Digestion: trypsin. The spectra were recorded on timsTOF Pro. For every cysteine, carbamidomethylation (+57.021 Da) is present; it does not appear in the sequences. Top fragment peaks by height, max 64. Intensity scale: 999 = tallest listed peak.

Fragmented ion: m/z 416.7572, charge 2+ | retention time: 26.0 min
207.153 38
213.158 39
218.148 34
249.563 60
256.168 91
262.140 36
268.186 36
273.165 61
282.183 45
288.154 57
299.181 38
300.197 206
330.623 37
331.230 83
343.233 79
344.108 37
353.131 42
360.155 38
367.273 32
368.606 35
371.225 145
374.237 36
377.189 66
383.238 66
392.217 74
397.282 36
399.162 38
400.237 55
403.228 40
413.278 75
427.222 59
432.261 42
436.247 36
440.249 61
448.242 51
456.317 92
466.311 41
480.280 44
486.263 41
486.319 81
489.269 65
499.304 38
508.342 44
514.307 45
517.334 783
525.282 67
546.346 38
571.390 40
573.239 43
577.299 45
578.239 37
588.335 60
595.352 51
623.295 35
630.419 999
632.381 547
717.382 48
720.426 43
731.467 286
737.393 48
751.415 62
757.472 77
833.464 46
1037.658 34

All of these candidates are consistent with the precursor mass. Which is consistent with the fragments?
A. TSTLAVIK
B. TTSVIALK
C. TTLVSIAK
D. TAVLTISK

TTLVSIAK, option C. Number of matched b and y ions: 1 for A, 3 for B, 5 for C and 1 for D.

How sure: 0.90
Labelled peaks:
mz,ion
218.148,y2 +AK
331.230,y3 +I
517.334,y5 +VS
630.419,y6 +L
731.467,y7 +T
413.278,int LVSI